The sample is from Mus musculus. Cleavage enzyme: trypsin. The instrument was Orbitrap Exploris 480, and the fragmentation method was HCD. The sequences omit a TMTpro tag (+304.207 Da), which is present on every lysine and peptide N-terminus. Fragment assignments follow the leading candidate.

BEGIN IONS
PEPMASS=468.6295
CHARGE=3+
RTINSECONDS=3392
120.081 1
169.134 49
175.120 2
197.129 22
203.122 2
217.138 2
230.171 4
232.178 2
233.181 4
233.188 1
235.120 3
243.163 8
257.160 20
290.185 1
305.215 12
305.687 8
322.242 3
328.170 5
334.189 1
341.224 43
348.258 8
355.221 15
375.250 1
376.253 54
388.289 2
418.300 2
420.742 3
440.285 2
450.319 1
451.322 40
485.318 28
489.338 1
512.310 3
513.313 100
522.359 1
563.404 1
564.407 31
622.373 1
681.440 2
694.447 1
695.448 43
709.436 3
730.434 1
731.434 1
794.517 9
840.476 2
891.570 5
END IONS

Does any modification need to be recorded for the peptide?
No, nothing to report.

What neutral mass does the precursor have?
Neutral mass = 3 × (m/z − 1.00728) = 1402.867 Da.

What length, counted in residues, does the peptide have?
It has 7 residues.

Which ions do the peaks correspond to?
y1 +K at 451.322 | y2 +L at 564.407 | y3 +M at 695.448 | y4 +V at 794.517 | y5 +P at 891.570 | b1 +A at 376.253 | b2 +H at 513.313 | b2²⁺ at 257.160 | b3²⁺ +P at 305.687 | b4 +V at 709.436 | b4²⁺ at 355.221 | b5 +M at 840.476 | b5²⁺ at 420.742 | a1 at 348.258 | a2 at 485.318 | a4 at 681.440 | internal-PV-CO at 169.134 | internal-PV at 197.129 | internal-HP at 235.120 | internal-PVM at 328.170 | internal-HPV at 334.189 | cleaved tag at 305.215

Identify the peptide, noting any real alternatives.
AHPVMLK
Confidence: firm, 99%
Runners-up: none

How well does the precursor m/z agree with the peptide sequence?
With a calculated m/z of 468.6278, the error comes to +3.6 ppm.

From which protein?
General transcription factor IIH subunit 4 (Gtf2h4, O70422), residues 373 to 379.

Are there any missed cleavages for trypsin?
There are none.